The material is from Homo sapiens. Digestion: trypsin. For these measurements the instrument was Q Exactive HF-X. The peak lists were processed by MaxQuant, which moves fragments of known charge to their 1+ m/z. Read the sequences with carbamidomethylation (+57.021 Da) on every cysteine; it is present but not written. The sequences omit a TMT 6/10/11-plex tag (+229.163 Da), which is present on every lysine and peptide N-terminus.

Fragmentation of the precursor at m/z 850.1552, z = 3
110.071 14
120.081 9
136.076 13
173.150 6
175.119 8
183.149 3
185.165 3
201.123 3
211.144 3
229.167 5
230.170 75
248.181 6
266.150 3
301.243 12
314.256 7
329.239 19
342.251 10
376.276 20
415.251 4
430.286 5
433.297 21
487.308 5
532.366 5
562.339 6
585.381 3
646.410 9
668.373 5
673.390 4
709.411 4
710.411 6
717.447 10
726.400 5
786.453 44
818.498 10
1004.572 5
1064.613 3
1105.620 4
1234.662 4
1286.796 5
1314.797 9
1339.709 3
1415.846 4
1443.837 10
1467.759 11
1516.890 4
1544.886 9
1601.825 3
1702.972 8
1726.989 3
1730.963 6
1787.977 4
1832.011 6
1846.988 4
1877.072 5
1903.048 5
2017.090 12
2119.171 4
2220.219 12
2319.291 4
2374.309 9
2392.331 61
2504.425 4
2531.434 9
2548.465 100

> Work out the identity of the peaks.
  376.276 y1
  433.297 y2
  532.366 y3
  646.410 y4
  717.447 y5
  818.498 y6
  1004.572 y7
  1105.620 y8
  1234.662 y9
  2119.171 y15
  2220.219 y16
  329.239 b1
  430.286 b2
  487.308 b3
  673.390 b4
  1314.797 b8
  1443.837 b9
  1544.886 b10
  1730.963 b11
  1832.011 b12
  1903.048 b13
  2017.090 b14
  301.243 a1
  1286.796 a8
  1415.846 a9
  1516.890 a10
  1702.972 a11
  2548.465 p
  230.170 intact tag

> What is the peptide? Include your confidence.
VTGWGNLKETWTANVGK (prob. 99%)

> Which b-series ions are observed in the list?
b1, b2, b3, b4, b8, b9, b10, b11, b12, b13 and b14.